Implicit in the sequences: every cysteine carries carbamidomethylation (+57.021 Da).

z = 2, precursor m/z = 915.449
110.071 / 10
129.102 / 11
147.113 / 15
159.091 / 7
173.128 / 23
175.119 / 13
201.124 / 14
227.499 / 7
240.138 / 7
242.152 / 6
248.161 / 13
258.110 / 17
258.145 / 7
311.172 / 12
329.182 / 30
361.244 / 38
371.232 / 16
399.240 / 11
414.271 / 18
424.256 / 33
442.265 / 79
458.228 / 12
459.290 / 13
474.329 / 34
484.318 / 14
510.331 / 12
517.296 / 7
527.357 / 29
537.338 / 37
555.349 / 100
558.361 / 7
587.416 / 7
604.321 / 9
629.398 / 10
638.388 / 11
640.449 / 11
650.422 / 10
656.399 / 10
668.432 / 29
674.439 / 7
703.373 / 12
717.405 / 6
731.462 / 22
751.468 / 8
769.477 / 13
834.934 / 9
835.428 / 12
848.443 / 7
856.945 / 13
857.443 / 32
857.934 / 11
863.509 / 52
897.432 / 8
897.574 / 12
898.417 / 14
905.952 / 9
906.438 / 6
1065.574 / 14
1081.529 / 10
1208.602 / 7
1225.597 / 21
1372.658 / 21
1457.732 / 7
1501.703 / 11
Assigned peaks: y1 +K (147.113); y5 (459.290); y6 +V (558.361); y7 +A (629.398); y9 +PH (863.509); y11 +SD (1065.574); y12 +C (1225.597); y13 +F (1372.658); y14 +E (1501.703); b2 +SL (201.124); b3 +Q (329.182); b4 +E (458.228); y1-H2O (129.102); y4-NH3 (371.232); y5-NH3 (442.265); b3-H2O (311.172); a2 (173.128); prec-H2O(2+) (906.438); internal AVA (242.152); imm H (110.071)
Peptide: SLQEFCSDPHAVAGALK
Estimated probability: 0.99
Other contenders: n/a
Modifications: only the fixed ones; Chemical formula: C79H124N22O26S; Calculated mass: 1828.8778 Da; Bond coverage: 10 of 16; Protein match: SH3 domain binding protein 1 (SH3BP1, E1BH11); Residues: 331-347; Taxon: Bos taurus; Precursor neutral mass: 1828.883 Da

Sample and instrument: The specimen is from Bos taurus. Experimental condition: strain: Holstein; material: rumen epithelium. Peptides were produced with trypsin as the protease. MS instrument: Q Exactive HF | fragmentation: HCD.